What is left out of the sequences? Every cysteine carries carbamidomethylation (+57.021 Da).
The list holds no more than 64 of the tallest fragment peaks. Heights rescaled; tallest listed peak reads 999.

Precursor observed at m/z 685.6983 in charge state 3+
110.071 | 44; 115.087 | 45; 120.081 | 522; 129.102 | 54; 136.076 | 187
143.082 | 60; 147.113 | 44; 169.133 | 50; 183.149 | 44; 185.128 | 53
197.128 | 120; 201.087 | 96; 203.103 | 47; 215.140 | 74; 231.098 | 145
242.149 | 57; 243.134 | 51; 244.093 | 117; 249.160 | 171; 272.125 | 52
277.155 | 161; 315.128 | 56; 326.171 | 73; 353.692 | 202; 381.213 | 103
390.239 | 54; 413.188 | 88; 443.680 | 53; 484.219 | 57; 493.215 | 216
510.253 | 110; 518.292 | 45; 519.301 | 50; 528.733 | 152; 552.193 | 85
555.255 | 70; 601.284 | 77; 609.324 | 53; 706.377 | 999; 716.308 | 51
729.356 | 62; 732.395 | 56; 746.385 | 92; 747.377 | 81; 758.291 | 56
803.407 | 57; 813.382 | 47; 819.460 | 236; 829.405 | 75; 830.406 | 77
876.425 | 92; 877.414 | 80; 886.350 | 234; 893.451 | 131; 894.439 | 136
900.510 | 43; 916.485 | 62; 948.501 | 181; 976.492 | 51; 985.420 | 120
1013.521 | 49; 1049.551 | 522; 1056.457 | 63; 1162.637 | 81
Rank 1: LYLQNNFITELPVESFK
Posterior probability: 0.99
Calculated mass: 2054.0724 Da
Mass error: +0.3 ppm
Bonds covered: 13 of 16
From protein: Prolargin (Prelp, Q9EQP5)
Location: 102-118
Taxon: Rattus norvegicus
Neutral mass: 2054.073 Da
Specificity: one end was not made by the enzyme
Fragment assignments:
147.11: y1
381.21: y3
510.25: y4
609.32: y5
706.38: y6
353.69: y6^2+
819.46: y7
948.50: y8
1049.55: y9
1162.64: y10
277.16: b2
390.24: b3
518.29: b4
746.39: b6
893.45: b7
129.10: y1-H2O
729.36: b6-NH3
876.43: b7-NH3
249.16: a2
169.13: internal PV-CO
197.13: internal PV
203.10: internal TE-CO
215.14: internal IT
231.10: internal TE
242.15: internal LQ
243.13: internal EL
326.17: internal PVE
120.08: imm F
136.08: imm Y

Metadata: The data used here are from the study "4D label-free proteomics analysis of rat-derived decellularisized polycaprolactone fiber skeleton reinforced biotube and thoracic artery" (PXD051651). Origin (species): Rattus norvegicus. Sample conditions: material: decellularized polycaprolactone fiber reinforced biotube. Digestion protease: trypsin. Which instrument and fragmentation? Orbitrap Fusion and HCD.